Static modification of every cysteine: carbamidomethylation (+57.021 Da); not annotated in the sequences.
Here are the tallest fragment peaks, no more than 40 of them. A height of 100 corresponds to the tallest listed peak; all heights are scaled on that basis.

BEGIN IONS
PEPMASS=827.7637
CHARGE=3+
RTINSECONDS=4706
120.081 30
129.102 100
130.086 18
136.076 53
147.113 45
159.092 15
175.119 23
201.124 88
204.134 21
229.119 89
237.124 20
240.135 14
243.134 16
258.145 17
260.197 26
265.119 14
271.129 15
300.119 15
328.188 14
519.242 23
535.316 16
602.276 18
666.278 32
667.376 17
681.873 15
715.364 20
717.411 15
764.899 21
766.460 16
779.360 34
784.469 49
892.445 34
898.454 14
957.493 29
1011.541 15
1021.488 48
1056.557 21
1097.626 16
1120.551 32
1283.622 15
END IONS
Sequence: DLVKEKVGEVTYVELLM(+15.99)DAEGK (confidence 99%)
Modified residues: oxidation on M17
Error: -1.1 ppm
From protein: Heterogeneous nuclear ribonucleoprotein M (HNRNPM, P52272)
Protein's organism: Homo sapiens
Observed mass: 2480.269 Da
Order not fixed by the main ion series: D1-L2, K4-V10, D18-E20
Interpreted peaks: 129.102: y1-H2O, 130.086: y1-NH3, 136.076: Imm-Y, 147.113: y1, 201.124: a2, 204.134: y2, 229.119: b2, 237.124: int. TY-CO, 240.135: int. KE-H2O, 243.134: int. EL, 258.145: int. KE, 265.119: int. TY, 328.188: b3, 519.242: y5, 602.276: y6-CH4SO, 666.278: y6, 715.364: y7-CH4SO, 779.360: y7, 892.445: y8, 957.493: y9-CH4SO, 1021.488: y9, 1056.557: y10-CH4SO, 1097.626: b10, 1120.551: y10, 1283.622: y11

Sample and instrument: Source organism: Homo sapiens. Sample details: clinical group: histologically normal; time: fetal; material: gut; extract: basic reversed-phase peptide fractionation; method: basic reversed-phase fractionation, LTQ Orbitrap Elite; fraction: 12. enzyme=trypsin. Method used for fragmentation: HCD.